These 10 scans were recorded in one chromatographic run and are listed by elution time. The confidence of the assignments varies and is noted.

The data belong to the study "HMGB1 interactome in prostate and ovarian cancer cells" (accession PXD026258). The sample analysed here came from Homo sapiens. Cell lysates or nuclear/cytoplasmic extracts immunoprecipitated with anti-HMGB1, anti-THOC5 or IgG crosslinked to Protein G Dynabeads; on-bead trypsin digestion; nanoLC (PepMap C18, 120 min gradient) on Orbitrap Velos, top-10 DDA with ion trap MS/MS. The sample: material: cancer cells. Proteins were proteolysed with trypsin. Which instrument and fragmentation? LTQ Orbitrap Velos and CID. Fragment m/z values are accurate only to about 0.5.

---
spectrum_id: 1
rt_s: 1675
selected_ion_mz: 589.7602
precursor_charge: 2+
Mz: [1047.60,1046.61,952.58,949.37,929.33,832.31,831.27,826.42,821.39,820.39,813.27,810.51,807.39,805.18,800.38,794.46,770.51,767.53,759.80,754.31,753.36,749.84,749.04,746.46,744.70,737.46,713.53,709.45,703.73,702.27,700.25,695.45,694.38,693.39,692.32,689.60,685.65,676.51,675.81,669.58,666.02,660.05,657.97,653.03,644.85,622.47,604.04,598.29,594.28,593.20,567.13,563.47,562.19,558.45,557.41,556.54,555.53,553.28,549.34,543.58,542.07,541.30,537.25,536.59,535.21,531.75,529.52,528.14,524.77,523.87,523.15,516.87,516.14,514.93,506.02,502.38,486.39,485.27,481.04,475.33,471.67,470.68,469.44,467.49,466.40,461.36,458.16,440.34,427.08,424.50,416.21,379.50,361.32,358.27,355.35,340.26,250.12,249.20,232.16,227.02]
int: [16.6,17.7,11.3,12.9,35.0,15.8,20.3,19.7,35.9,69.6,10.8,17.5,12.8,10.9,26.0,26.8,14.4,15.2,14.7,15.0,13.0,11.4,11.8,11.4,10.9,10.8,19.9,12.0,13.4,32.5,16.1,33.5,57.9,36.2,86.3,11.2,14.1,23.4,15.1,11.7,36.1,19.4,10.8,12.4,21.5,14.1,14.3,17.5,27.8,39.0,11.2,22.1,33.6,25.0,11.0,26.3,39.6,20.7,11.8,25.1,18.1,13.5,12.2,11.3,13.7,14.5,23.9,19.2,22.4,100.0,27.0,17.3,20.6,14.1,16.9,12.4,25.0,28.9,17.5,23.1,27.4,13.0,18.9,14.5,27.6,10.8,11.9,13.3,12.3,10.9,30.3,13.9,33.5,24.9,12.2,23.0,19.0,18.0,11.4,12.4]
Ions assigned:
m/z 250.12: y2 +CK
m/z 694.38: y6
m/z 831.27: y7 +H
m/z 416.21: y7^2+
m/z 485.27: b4
m/z 598.29: b5 +I
m/z 800.38: b7 +SD
m/z 929.33: b8 +E
m/z 232.16: y2-H2O
m/z 695.45: y6 isotope
Candidate: FAEHISDECK
Confidence in the match: probable, 90%
Alternatives: -
Species: Homo sapiens; Observed mass: 1177.506 Da

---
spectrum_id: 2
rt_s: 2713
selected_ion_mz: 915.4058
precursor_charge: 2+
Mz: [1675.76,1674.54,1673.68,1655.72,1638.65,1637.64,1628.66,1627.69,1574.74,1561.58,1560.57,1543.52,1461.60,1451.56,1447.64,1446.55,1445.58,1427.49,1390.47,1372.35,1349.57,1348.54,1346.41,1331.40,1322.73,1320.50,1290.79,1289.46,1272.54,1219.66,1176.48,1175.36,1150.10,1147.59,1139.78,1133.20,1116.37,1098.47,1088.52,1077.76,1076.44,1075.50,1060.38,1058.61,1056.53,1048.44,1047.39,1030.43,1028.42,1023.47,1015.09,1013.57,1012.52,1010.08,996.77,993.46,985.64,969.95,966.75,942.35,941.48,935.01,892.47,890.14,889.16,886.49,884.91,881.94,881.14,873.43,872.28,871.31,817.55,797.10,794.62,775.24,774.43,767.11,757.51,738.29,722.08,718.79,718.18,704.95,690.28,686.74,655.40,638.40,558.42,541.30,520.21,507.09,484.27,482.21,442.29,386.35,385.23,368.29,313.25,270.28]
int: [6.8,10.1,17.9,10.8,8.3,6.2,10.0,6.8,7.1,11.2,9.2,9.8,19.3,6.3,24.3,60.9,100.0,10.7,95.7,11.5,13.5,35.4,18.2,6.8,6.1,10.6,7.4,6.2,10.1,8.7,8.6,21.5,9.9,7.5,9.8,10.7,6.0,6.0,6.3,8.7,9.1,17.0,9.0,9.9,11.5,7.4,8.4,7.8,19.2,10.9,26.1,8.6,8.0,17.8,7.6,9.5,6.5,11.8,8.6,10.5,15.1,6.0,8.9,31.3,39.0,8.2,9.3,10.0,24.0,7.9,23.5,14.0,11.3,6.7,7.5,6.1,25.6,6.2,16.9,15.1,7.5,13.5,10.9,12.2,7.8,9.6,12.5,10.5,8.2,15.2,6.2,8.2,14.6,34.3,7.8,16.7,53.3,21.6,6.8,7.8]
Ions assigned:
m/z 482.21: y4
m/z 941.48: y8
m/z 1028.42: y9 +S
m/z 1175.36: y10 +F
m/z 1289.46: y11 +N
m/z 1346.41: y12 +G
m/z 1445.58: y13 +V
m/z 1560.57: y14 +D
m/z 1673.68: y15 +L
m/z 270.28: b2 +RL
m/z 385.23: b3 +D
m/z 484.27: b4 +V
m/z 541.30: b5 +G
m/z 655.40: b6 +N
m/z 1075.50: b9 +FSW
m/z 1219.66: b11 +GS
m/z 1348.54: b12 +E
m/z 1451.56: b13 +C
m/z 1655.72: b15 +CT
m/z 1543.52: y14-NH3
m/z 638.40: b6-NH3
m/z 1637.64: b15-H2O
m/z 1638.65: b15-NH3
m/z 774.43: a7
m/z 1627.69: a15
m/z 386.35: b3 isotope
m/z 942.35: y8 isotope
m/z 1076.44: b9 isotope
m/z 1176.48: y10 isotope
m/z 1349.57: b12 isotope
m/z 1446.55: y13 isotope
m/z 1674.54: y15 isotope
Candidate: RLDVGNFSWGSECCTR
Confidence in the match: probable, 90%
Alternatives: -
Species: Homo sapiens; Observed mass: 1828.797 Da

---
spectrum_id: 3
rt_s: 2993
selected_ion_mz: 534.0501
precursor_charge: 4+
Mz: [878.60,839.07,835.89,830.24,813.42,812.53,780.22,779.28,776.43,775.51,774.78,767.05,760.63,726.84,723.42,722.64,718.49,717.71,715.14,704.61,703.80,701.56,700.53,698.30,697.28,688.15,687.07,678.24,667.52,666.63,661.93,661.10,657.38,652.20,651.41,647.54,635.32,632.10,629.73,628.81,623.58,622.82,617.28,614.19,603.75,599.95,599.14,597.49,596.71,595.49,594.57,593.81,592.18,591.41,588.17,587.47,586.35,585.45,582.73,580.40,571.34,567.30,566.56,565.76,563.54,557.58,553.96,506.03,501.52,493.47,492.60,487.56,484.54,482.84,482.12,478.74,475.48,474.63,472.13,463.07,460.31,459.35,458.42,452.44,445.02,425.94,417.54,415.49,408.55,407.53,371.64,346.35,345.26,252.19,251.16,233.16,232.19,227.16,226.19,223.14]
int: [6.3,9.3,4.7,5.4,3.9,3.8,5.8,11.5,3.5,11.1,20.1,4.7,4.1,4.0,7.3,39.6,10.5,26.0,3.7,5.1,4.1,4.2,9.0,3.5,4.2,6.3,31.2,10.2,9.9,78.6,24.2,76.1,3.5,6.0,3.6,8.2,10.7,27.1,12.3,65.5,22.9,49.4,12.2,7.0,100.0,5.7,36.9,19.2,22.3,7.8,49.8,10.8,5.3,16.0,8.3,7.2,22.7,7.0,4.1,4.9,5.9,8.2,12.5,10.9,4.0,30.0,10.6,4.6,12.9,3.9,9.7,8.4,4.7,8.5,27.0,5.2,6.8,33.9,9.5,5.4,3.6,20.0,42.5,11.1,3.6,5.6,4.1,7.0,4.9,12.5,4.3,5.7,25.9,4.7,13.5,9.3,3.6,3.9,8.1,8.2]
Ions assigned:
m/z 232.19: y2 +GR
m/z 345.26: y3 +L
m/z 458.42: y4 +L
m/z 586.35: y5 +K
m/z 700.53: y6 +N
m/z 593.81: y10^2+
m/z 251.16: b2 +HL
m/z 474.63: b8^2+
m/z 596.71: b10^2+ +DE
m/z 661.10: b11^2+ +E
m/z 717.71: b12^2+ +L
m/z 774.78: b13^2+ +N
m/z 233.16: b2-H2O
m/z 223.14: a2
m/z 587.47: y5 isotope
m/z 701.56: y6 isotope
Candidate: HLQLAIRN(+0.98)DEELNKLLGR
Confidence in the match: probable, 85%
Alternatives: HLQ(+0.98)LAIRNDEELNKLLGR, unlikely, 10%
Molecular formula: C92H157N29O29; Observed mass: 2132.171 Da

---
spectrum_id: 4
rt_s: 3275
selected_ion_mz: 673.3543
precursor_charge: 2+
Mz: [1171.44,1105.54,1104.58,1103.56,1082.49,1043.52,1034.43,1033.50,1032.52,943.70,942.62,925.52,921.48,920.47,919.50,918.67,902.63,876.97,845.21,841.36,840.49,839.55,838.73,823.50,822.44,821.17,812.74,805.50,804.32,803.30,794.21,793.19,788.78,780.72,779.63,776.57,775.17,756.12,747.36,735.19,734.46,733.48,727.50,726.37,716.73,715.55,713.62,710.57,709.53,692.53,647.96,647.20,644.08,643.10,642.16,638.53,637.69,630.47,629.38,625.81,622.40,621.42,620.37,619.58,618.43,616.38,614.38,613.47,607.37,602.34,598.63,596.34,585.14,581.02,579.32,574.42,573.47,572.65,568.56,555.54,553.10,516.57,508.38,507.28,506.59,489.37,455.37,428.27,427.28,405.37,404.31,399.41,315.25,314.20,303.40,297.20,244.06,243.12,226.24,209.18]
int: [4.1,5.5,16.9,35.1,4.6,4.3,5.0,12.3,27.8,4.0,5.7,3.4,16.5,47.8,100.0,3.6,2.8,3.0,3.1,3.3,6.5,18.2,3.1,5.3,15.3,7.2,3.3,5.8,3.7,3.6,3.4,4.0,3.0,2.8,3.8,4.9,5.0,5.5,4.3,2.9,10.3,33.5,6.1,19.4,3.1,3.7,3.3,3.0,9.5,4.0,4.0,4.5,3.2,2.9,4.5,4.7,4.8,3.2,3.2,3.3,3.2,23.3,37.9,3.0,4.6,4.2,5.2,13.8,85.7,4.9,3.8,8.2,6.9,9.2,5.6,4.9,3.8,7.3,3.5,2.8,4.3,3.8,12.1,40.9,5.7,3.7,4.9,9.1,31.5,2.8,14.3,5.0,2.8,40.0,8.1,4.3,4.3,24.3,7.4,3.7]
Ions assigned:
m/z 303.40: y3 +GAR
m/z 404.31: y4 +T
m/z 507.28: y5 +C
m/z 620.37: y6 +L
m/z 733.48: y7 +L
m/z 919.50: y8 +W
m/z 1032.52: y9 +I
m/z 1103.56: y10 +A
m/z 243.12: b2 +NQ
m/z 314.20: b3 +A
m/z 427.28: b4 +I
m/z 613.47: b5 +W
m/z 726.37: b6 +L
m/z 839.55: b7 +L
m/z 942.62: b8 +C
m/z 1043.52: b9 +T
m/z 602.34: y6-H2O
m/z 607.37: y11-H2O^2+
m/z 297.20: b3-NH3
m/z 596.34: b5-NH3
m/z 822.44: b7-NH3
m/z 925.52: b8-NH3
m/z 1082.49: b10-H2O
m/z 405.37: y4 isotope
m/z 428.27: b4 isotope
m/z 508.38: y5 isotope
m/z 614.38: b5 isotope
m/z 727.50: b6 isotope
m/z 734.46: y7 isotope
m/z 823.50: b7-NH3 isotope
m/z 840.49: b7 isotope
m/z 920.47: y8 isotope
m/z 943.70: b8 isotope
m/z 1033.50: y9 isotope
m/z 1104.58: y10 isotope
Candidate: NQAIWLLCTGAR
Confidence in the match: probable, 90%
Alternatives: -
Species: Homo sapiens; Observed mass: 1344.694 Da

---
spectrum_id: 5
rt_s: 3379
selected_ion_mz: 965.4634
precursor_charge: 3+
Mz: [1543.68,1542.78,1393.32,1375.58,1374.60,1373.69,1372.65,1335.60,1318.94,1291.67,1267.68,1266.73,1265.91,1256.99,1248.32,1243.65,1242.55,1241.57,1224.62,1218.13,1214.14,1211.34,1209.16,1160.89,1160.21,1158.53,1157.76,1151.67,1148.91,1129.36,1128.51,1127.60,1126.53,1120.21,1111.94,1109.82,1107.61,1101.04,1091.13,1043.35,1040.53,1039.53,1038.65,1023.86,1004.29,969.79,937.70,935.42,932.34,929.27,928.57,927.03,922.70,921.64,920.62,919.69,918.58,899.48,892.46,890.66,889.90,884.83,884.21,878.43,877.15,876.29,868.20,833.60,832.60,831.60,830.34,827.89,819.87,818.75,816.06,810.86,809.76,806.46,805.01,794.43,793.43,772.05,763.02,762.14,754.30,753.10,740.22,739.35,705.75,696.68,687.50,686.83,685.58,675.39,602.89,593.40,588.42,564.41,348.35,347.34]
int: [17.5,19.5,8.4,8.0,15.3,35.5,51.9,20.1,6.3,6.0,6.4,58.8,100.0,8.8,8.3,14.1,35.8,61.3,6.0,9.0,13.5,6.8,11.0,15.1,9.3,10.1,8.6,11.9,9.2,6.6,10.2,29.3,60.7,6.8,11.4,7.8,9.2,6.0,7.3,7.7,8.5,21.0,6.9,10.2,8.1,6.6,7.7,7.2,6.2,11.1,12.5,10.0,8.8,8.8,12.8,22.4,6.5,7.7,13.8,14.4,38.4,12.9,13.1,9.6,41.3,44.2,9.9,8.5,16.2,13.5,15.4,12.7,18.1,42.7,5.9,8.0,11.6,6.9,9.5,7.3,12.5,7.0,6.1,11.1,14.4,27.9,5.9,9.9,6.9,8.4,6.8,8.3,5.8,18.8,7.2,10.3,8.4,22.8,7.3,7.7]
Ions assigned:
m/z 564.41: y4
m/z 793.43: y6 +ND
m/z 892.46: y7 +V
m/z 1039.53: y8 +F
m/z 1126.53: y9 +S
m/z 1241.57: y10 +N(+0.98)
m/z 1372.65: y11 +M
m/z 686.83: y11^2+
m/z 1542.78: y13 +GI
m/z 1023.86: y18^2+
m/z 1265.91: y23^2+
m/z 889.90: y24^3+ +H
m/z 935.42: b9
m/z 762.14: b15^2+
m/z 827.89: b16^2+ +M
m/z 928.57: b18^2+ +N(+0.98)S
m/z 1224.62: y10-NH3
m/z 830.34: b8-H2O
m/z 753.10: b15-H2O^2+
m/z 794.43: y6 isotope
m/z 1040.53: y8 isotope
m/z 1127.60: y9 isotope
m/z 1242.55: y10 isotope
m/z 1373.69: y11 isotope
m/z 1543.68: y13 isotope
Candidate: QVHPDTGISSKAMGIMN(+0.98)SFVNDIFER
Confidence in the match: probable, 90%
Alternatives: -
Molecular formula: C125H196N34O41S2; Observed mass: 2893.368 Da

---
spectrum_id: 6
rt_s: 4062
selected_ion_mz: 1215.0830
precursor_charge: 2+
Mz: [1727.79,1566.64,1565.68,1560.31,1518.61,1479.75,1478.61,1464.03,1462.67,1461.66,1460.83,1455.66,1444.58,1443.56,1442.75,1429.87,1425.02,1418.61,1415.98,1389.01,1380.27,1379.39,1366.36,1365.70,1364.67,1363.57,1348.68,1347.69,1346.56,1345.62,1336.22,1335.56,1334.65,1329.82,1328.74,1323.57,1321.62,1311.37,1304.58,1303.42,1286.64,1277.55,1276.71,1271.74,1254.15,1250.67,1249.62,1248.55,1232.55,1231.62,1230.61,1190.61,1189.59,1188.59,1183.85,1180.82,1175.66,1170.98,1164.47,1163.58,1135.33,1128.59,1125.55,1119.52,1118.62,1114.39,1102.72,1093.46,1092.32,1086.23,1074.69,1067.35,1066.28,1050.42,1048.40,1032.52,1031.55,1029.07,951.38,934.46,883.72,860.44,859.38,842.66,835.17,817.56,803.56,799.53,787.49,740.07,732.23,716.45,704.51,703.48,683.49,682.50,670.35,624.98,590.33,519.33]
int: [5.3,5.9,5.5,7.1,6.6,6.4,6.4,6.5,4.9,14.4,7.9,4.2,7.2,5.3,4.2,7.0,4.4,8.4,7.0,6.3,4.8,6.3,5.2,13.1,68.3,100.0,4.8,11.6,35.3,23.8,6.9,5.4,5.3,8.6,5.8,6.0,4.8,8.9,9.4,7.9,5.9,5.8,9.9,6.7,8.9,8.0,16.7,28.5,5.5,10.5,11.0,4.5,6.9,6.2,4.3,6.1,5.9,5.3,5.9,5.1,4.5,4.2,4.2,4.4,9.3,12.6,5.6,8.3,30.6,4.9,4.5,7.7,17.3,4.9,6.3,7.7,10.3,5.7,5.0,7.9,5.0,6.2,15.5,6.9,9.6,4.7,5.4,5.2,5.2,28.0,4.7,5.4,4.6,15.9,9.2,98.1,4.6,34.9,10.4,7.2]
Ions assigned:
m/z 519.33: y5
m/z 590.33: y6 +A
m/z 703.48: y7 +I
m/z 859.38: y8 +R
m/z 1248.55: y11 +IFE
m/z 624.98: y11^2+
m/z 1363.57: y12 +D
m/z 682.50: y12^2+
m/z 1478.61: y13 +N(+0.98)
m/z 740.07: y13^2+
m/z 1114.39: y20^2+
m/z 951.38: b9
m/z 1066.28: b10 +N(+0.98)
m/z 1230.61: y11-H2O
m/z 1345.62: y12-H2O
m/z 1346.56: y12-NH3
m/z 1461.66: y13-NH3
m/z 835.17: b8-NH3
m/z 934.46: b9-NH3
m/z 1048.40: b10-H2O
m/z 1164.47: b11-NH3
m/z 704.51: y7 isotope
m/z 860.44: y8 isotope
m/z 1067.35: b10 isotope
m/z 1231.62: y11-H2O isotope
m/z 1249.62: y11 isotope
m/z 1347.69: y12-NH3 isotope
m/z 1364.67: y12 isotope
m/z 1462.67: y13-NH3 isotope
m/z 1479.75: y13 isotope
Candidate: AMGIMNSFVN(+0.98)DIFERIAGEASR
Confidence in the match: probable, 90%
Alternatives: -
Molecular formula: C104H165N29O34S2; Observed mass: 2428.151 Da

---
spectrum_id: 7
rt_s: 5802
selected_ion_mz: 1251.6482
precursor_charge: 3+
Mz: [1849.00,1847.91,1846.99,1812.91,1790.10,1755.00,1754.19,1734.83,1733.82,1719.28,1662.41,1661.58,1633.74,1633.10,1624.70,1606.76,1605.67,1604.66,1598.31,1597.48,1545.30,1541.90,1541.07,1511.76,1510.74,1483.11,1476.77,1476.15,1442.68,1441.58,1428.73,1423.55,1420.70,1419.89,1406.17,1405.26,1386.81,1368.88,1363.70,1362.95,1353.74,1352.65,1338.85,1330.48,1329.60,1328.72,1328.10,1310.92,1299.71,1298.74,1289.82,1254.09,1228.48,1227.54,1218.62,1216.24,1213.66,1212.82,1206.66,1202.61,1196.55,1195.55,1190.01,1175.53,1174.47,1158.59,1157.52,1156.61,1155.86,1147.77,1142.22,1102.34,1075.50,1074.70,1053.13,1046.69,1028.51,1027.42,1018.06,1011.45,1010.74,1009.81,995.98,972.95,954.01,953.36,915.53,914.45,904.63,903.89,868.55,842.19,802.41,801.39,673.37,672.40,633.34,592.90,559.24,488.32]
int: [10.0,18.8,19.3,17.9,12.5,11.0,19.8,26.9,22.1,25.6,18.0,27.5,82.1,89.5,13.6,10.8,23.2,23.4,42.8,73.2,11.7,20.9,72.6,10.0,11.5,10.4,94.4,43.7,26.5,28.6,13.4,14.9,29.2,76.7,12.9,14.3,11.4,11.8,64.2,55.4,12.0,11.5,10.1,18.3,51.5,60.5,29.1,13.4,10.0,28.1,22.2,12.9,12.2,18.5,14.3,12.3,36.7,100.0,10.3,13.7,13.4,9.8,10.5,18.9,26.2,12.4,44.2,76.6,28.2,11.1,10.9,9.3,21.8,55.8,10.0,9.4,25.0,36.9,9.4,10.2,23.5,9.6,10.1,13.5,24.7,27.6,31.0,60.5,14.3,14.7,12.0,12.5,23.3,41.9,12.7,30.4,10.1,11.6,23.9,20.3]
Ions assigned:
m/z 488.32: y5
m/z 559.24: y6 +A
m/z 672.40: y7 +L
m/z 801.39: y8 +E
m/z 914.45: y9 +L
m/z 1027.42: y10 +I
m/z 1156.61: y11 +E
m/z 1227.54: y12 +A
m/z 1328.72: y13 +T
m/z 1733.82: y16 +EYL
m/z 1846.99: y17 +L
m/z 1289.82: y24^2+
m/z 1545.30: y30^2+
m/z 1812.91: y35^2+
m/z 904.63: b18^2+
m/z 954.01: b19^2+ +V
m/z 1010.74: b20^2+ +L
m/z 1212.82: b23^2+ +EYL
m/z 1363.70: b26^2+ +TAE
m/z 1476.77: b28^2+ +IL
m/z 1541.07: b29^2+ +E
m/z 1633.10: b31^2+ +LA
m/z 1790.10: b35^2+
m/z 1353.74: y26^2+ or b14-H2O
m/z 673.37: y7 isotope
m/z 802.41: y8 isotope
m/z 915.53: y9 isotope
m/z 1028.51: y10 isotope
m/z 1157.52: y11 isotope
m/z 1228.48: y12 isotope
m/z 1329.60: y13 isotope
m/z 1734.83: y16 isotope
m/z 1847.91: y17 isotope
Candidate: KGN(+0.98)YAERVGAGAPVYMAAVLEYLTAEILELAGNAAR
Confidence in the match: likely, 75%
Alternatives: KGNYAER(+0.98)VGAGAPVYMAAVLEYLTAEILELAGNAAR, unlikely, 5%
Observed mass: 3751.923 Da

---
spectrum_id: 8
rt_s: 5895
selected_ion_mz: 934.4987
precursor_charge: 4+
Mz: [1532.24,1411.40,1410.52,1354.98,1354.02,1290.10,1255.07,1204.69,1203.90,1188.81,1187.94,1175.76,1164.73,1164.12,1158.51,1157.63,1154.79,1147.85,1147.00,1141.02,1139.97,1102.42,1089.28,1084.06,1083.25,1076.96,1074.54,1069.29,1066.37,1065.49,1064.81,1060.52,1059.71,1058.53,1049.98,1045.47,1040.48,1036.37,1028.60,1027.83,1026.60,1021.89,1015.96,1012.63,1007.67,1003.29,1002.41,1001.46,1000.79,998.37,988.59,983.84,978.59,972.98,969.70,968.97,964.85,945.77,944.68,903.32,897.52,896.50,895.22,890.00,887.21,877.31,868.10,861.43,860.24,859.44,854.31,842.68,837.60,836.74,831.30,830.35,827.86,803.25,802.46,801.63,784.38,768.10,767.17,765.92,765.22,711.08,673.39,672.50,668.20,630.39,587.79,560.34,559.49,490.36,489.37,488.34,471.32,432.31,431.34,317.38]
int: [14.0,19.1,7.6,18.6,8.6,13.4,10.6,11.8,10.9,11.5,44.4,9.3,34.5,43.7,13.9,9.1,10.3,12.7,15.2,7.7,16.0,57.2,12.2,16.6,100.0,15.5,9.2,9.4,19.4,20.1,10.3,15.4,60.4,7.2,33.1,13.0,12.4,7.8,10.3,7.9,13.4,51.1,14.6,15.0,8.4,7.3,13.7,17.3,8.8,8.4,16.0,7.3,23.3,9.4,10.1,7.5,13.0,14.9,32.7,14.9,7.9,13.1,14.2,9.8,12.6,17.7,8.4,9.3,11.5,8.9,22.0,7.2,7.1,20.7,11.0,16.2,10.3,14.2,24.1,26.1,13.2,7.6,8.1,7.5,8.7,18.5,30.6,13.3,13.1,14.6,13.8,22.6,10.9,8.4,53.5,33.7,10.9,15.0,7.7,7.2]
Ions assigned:
m/z 317.38: y3 +AAR
m/z 432.31: y4 +N(+0.98)
m/z 489.37: y5 +G
m/z 560.34: y6 +A
m/z 673.39: y7 +L
m/z 1028.60: y10 +ILE
m/z 1157.63: y11 +E
m/z 868.10: y16^2+
m/z 1045.47: y20^2+
m/z 488.34: b9^2+
m/z 895.22: b18^2+
m/z 944.68: b19^2+ +V
m/z 1065.49: b21^2+ +LE
m/z 1203.90: b23^2+ +YL
m/z 1290.10: b25^2+ +TA
m/z 1532.24: b29^2+
m/z 1021.89: b29^3+
m/z 1059.71: b30^3+ +L
m/z 1083.25: b31^3+ +A
m/z 1164.12: b34^3+ +GN(+0.98)A
m/z 1187.94: b35^3+ +A
m/z 471.32: y5-H2O
m/z 490.36: y5 isotope
Candidate: KGNYAERVGAGAPVYLAAVLEYLTAEILELAGN(+0.98)AAR
Confidence in the match: probable, 95%
Alternatives: -
Molecular formula: C168H268N44O52; Observed mass: 3733.966 Da

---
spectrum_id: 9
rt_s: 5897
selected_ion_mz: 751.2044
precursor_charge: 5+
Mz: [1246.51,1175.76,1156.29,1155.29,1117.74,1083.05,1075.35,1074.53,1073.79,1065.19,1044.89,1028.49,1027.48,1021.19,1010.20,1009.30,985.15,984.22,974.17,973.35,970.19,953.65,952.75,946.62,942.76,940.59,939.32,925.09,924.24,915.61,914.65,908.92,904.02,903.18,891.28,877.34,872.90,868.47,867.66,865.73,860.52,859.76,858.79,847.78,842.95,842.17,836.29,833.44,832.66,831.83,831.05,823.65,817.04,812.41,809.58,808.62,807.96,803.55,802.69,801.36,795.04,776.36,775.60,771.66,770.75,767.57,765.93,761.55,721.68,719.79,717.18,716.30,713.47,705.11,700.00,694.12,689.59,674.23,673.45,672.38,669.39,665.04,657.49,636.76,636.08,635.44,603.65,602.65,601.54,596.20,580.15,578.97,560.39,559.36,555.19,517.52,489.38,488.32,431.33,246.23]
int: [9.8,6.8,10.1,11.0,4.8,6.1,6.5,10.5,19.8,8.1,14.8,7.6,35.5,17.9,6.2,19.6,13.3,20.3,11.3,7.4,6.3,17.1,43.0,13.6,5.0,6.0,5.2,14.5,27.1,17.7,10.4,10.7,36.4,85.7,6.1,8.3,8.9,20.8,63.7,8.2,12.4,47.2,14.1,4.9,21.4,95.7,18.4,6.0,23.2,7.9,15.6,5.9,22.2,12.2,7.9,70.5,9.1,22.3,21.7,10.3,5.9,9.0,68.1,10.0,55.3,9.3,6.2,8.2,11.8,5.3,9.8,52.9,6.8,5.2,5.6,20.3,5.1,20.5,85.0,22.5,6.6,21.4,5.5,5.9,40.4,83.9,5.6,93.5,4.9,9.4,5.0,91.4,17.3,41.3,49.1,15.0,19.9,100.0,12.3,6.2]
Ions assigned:
m/z 246.23: y2 +AR
m/z 431.33: y4 +NA
m/z 488.32: y5 +G
m/z 559.36: y6 +A
m/z 672.38: y7 +L
m/z 801.36: y8 +E
m/z 914.65: y9 +L
m/z 1027.48: y10 +I
m/z 665.04: y13^2+ +TAE
m/z 721.68: y14^2+ +L
m/z 924.24: y17^2+ +LEY
m/z 1044.89: y20^2+ +AAV
m/z 694.12: b14^2+
m/z 775.60: b15^2+ +Y
m/z 903.18: b18^2+ +LAA
m/z 602.65: b18^3+
m/z 952.75: b19^2+ +V
m/z 673.45: b20^3+ +L
m/z 1073.79: b21^2+ +E
m/z 716.30: b21^3+
m/z 1155.29: b22^2+ +Y
m/z 770.75: b22^3+
m/z 842.17: b24^3+ +LT
m/z 865.73: b25^3+ +A
m/z 984.22: b28^3+ +EIL
m/z 867.66: b17^2+ or y16^2+
m/z 1009.30: y19^2+ or b20^2+
m/z 489.38: y5 isotope
m/z 560.39: y6 isotope
m/z 1028.49: y10 isotope
Candidate: KGNYSERVGAGAPVYLAAVLEYLTAEILELAGNAAR selected as M+2
Confidence in the match: confident, 98%
Alternatives: -
Molecular formula: C168H269N45O52; Observed mass: 3750.986 Da (M+2 peak)

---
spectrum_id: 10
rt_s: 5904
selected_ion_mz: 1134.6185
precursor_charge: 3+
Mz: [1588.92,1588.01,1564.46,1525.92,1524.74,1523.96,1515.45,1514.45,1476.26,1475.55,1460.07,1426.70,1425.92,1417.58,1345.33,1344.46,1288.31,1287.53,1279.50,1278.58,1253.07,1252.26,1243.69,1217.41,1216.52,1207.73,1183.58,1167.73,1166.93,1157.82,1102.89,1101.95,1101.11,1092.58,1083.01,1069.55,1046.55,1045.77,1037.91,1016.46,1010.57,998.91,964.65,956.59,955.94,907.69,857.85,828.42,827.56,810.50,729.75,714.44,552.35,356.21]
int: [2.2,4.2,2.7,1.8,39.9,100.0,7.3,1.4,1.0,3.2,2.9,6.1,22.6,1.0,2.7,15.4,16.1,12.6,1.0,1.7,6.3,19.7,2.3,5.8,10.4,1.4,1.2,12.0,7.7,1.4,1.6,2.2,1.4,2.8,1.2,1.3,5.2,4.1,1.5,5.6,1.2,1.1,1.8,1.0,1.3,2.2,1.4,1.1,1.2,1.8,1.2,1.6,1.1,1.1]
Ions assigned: no assignments
Candidate: no peptide assigned
Observed mass: 3400.834 Da